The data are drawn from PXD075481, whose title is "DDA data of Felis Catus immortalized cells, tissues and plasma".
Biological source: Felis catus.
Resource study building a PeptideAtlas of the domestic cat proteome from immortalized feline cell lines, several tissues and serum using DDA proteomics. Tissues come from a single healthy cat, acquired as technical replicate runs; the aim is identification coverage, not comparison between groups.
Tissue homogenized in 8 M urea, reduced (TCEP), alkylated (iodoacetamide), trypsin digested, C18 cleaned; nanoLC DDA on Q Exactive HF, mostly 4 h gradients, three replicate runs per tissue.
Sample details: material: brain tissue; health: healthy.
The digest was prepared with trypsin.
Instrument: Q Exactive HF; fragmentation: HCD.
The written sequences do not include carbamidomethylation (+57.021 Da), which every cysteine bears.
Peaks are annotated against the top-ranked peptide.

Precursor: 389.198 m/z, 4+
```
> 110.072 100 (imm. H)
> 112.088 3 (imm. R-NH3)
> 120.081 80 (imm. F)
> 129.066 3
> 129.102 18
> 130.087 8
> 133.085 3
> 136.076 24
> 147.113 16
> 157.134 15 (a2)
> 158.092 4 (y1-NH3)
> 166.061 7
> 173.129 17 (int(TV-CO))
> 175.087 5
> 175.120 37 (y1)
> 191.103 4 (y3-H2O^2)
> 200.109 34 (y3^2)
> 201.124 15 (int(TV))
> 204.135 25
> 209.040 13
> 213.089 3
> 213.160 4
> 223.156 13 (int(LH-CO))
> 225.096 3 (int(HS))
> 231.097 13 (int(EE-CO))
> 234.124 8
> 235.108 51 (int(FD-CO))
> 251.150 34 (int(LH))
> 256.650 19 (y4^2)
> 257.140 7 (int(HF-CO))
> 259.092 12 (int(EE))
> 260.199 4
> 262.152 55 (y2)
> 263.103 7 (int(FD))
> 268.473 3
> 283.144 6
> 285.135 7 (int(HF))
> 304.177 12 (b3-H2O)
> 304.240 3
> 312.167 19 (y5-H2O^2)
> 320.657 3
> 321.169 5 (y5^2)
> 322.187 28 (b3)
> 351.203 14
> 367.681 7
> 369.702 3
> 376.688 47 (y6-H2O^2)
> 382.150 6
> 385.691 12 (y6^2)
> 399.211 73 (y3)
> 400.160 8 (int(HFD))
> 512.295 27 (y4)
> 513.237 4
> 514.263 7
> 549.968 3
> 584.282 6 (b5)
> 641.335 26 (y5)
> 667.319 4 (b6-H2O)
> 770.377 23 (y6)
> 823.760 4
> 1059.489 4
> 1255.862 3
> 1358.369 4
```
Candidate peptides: {"ALHFDTVEEIHSR": "near certain, 99%"}
Modified residues: none
Formula: C68H104N20O22
Theoretical neutral mass: 1552.7634 Da
Intensity explained: 79%
Protein's organism: Felis catus
Observed mass: 1552.763 Da
Stretches of unproven order: A1-H3, F4-D5, T6-V7